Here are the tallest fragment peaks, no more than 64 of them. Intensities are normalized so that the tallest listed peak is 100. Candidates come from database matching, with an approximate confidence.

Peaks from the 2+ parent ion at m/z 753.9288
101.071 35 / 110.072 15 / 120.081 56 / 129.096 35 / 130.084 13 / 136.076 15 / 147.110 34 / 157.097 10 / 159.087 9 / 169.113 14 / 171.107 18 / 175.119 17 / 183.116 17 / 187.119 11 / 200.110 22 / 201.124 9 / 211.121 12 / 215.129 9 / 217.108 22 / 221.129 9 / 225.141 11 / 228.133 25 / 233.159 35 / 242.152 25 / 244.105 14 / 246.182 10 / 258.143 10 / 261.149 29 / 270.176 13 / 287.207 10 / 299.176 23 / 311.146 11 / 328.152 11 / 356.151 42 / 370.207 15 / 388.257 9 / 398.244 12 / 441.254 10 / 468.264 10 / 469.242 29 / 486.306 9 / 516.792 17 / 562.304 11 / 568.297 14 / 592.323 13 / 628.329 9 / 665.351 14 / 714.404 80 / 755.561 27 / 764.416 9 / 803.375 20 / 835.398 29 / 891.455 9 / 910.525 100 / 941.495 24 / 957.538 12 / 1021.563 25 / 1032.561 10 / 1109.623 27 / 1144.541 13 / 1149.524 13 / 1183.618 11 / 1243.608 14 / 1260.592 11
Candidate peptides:
- VGLQAQPVPEEIVK [confident, 99%]
Chemical formula: C68H115N17O21
Theoretical neutral mass: 1505.8453 Da
Intensity explained: 31%
Backbone bonds with an ion: 6 of 13
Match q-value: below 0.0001
Species: Gallus gallus
Observed mass: 1505.843 Da
Order not fixed by the main ion series: V1-G2, L3-Q4, A5-Q6, P7-V8, P9-I12
Explained peaks: 910.53 is y8, 714.40 is y6, 101.07 is Q immonium, 147.11 is y1, 1109.62 is y10, 1021.56 is y9-NH3, 370.21 is int GLQA, 568.30 is int PEEIV, 665.35 is int PVPEEI, 130.08 is y1-NH3, 398.24 is b4, 157.10 is b2, 246.18 is y2

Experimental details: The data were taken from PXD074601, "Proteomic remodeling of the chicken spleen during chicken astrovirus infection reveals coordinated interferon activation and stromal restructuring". Species sampled: Gallus gallus. Experimental condition: strain: specific-pathogen-free White Leghorn; material: spleen; time: 4 days post-infection. Enzymatic digestion was performed using trypsin. Acquisition was done on Q Exactive.